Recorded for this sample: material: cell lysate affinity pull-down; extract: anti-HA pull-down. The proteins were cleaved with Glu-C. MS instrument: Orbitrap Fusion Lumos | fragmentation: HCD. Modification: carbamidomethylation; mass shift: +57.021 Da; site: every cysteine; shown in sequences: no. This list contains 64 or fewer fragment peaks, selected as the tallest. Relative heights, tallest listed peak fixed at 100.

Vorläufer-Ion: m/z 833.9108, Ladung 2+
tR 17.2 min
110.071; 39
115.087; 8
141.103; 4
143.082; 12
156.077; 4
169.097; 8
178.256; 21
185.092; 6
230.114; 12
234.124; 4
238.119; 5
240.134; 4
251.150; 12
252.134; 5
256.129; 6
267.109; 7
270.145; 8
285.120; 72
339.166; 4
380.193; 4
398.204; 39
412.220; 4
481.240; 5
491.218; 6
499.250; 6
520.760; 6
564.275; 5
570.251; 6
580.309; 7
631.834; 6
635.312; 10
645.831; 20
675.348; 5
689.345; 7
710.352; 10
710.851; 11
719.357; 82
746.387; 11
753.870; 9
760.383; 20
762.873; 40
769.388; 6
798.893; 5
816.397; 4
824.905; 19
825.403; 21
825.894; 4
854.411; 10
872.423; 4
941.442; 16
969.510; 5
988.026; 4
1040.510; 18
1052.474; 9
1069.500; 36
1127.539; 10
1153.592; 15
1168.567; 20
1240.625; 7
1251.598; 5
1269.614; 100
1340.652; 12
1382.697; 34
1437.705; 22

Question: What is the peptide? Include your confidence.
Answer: AASPATVQSRQGDIHE, probability 99%

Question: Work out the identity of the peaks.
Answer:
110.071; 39 imm. H
115.087; 8 a2
141.103; 4 internal-PA-CO
143.082; 12 b2
156.077; 4 ?
169.097; 8 internal-PA
178.256; 21 ?
185.092; 6 internal-SP
230.114; 12 b3
234.124; 4 ?
238.119; 5 internal-ASP-H2O
240.134; 4 ?
251.150; 12 internal-IH
252.134; 5 internal-PAT-H2O
256.129; 6 internal-ASP
267.109; 7 y2-H2O
270.145; 8 internal-PAT
285.120; 72 y2
339.166; 4 ?
380.193; 4 b5-H2O
398.204; 39 b5
412.220; 4 ?
481.240; 5 b6-H2O
491.218; 6 ?
499.250; 6 b6
520.760; 6 ?
564.275; 5 ?
570.251; 6 y5
580.309; 7 b7-H2O
631.834; 6 ?
635.312; 10 b13²⁺
645.831; 20 ?
675.348; 5 ?
689.345; 7 ?
710.352; 10 y13-H2O²⁺
710.851; 11 y13-H2O²⁺ 13C
719.357; 82 y13²⁺
746.387; 11 ?
753.870; 9 y14-H2O²⁺
760.383; 20 b15²⁺
762.873; 40 y14²⁺
769.388; 6 ?
798.893; 5 ?
816.397; 4 ?
824.905; 19 p-H2O²⁺
825.403; 21 p-NH3²⁺
825.894; 4 ?
854.411; 10 y7
872.423; 4 ?
941.442; 16 y8
969.510; 5 b10
988.026; 4 ?
1040.510; 18 ?
1052.474; 9 y9-NH3
1069.500; 36 y9
1127.539; 10 ?
1153.592; 15 ?
1168.567; 20 y10
1240.625; 7 ?
1251.598; 5 b13-H2O
1269.614; 100 b13
1340.652; 12 y12
1382.697; 34 b14
1437.705; 22 y13

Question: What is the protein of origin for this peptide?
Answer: Keratin, type I cytoskeletal 23 (KRT23, Q9C075), residues 274 to 289.

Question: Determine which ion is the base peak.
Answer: For m/z 1269.614, the assignment is b13: the first 13 residues (AASPATVQSRQGD), charge 1+.

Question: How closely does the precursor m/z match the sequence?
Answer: The expected m/z is 833.9108, making the error 0.0 ppm.